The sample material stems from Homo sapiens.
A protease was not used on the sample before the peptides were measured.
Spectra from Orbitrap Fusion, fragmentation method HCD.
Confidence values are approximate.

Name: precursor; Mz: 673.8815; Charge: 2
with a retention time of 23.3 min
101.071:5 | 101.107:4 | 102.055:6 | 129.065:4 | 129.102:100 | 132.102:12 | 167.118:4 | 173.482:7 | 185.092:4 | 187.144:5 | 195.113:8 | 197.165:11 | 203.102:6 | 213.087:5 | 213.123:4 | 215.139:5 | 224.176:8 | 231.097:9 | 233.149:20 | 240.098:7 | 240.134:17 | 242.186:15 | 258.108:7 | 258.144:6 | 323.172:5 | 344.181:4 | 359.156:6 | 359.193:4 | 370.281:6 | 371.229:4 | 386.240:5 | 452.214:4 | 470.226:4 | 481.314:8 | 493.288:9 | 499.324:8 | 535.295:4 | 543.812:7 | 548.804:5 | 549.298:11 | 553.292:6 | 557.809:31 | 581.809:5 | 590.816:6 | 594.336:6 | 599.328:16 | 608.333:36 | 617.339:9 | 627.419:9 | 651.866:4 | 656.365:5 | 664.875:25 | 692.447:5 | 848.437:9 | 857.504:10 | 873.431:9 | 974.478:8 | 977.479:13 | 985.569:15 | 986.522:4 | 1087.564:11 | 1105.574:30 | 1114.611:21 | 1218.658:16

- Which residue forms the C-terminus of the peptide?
  The residue is leucine or isoleucine (L/I).

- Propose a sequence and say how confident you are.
  KLKEKTEQETL [0.99]

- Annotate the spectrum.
  101.071 (immonium Q); 101.107 (a1); 102.055 (immonium E); 132.102 (y1); 203.102 (int. TE-28); 213.087 (int. TE-18); 215.139 (y2-18); 224.176 (b2-18); 231.097 (int. TE); 233.149 (y2); 240.098 (int. EQ-18); 240.134 (int. KE-18); 242.186 (b2); 258.108 (int. EQ); 258.144 (int. KE); 344.181 (y3-18); 359.156 (int. TEQ); 359.193 (int. EKT); 370.281 (b3); 371.229 (int. LKE); 386.240 (int. KEK); 481.314 (b4-18); 493.288 (b8^2); 499.324 (b4); 548.804 (b9-18^2); 549.298 (b9-17^2); 553.292 (y9^2); 557.809 (b9^2); 599.328 (b10-18^2); 608.333 (b10^2); 627.419 (b5); 664.875 (precursor-18^2); 848.437 (y7); 857.504 (b7); 977.479 (y8); 985.569 (b8); 1087.564 (y9-18); 1105.574 (y9); 1114.611 (b9); 1218.658 (y10)

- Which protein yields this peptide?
  Sperm-associated antigen 5 (SPAG5, Q96R06), residues 891 to 901.

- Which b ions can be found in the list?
  b2, b3, b4, b5, b7, b8, b9 and b10.

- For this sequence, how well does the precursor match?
  The error is +2.3 ppm relative to the theoretical m/z of 673.8799.

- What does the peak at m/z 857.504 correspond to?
  At m/z 857.504 the ion is b7, which denotes the first 7 residues (KLKEKTE), charge 1+.